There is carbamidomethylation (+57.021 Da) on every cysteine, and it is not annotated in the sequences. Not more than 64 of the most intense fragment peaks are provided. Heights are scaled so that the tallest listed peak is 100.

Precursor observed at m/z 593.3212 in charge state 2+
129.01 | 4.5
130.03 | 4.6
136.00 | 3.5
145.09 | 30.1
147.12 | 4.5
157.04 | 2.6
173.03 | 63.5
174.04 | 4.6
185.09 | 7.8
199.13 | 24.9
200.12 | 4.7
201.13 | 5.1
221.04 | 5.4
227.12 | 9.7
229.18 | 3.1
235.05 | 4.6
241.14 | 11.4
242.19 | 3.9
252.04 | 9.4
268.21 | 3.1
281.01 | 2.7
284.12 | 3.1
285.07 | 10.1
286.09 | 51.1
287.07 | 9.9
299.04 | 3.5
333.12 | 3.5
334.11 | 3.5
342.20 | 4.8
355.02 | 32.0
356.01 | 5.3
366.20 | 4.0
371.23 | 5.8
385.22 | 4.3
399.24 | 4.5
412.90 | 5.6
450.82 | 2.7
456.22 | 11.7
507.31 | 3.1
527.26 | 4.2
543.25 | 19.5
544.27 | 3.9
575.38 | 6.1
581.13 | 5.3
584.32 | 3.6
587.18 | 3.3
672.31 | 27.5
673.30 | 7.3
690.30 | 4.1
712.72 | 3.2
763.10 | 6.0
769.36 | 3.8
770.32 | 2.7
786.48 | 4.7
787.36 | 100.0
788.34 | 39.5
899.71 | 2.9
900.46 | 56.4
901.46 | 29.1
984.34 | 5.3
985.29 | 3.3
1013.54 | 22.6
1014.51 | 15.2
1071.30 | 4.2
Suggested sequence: TALIDESATVR[Label:13C(6)15N(4)]
Probability correct: 99%
Modified residues: a heavy SILAC label on R11 | Formula: C43[13C]6H86N10[15N]4O19 | Calculated monoisotopic mass: 1184.6276 Da | Matched intensity: 68% | Backbone bonds with an ion: 9 of 10 | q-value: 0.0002 | Species: Saccharomyces cerevisiae | Stretches of unproven order: T1-A2
Assignments: a2 (145.09) | b2 (173.03) | y1 (185.09) | b3-H2O (268.21) | y2 (284.12) | b3 (286.09) | a4 (371.23) | y3 (385.22) | b4 (399.24) | y8^2 (450.82) | y4 (456.22) | y9^2 (507.31) | y5 (543.25) | y5 iso1 (544.27) | p-H2O^2 (584.32) | y6 (672.31) | y6 iso1 (673.30) | y7-H2O (769.36) | y7 (787.36) | y7 iso1 (788.34) | y8 (900.46) | y8 iso1 (901.46) | y9 (1013.54) | y9 iso1 (1014.51)

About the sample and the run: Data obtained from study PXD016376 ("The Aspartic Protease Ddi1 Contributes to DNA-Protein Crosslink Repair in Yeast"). organism=Saccharomyces cerevisiae. Chromatin pellets in 8 M urea, reduced/alkylated, Benzonase plus LysC then trypsin digestion, C18 desalting; 50 cm C18 nano-LC (nLC1000) on Orbitrap Fusion, HCD/EThcD fragmentation, ion-trap MS/MS, SILAC quantification. Recorded for this sample: material: chromatin fraction. Proteins were digested with trypsin. Run on Orbitrap Fusion, fragmented with HCD. The fragment scans are low resolution (about ±0.5 m/z).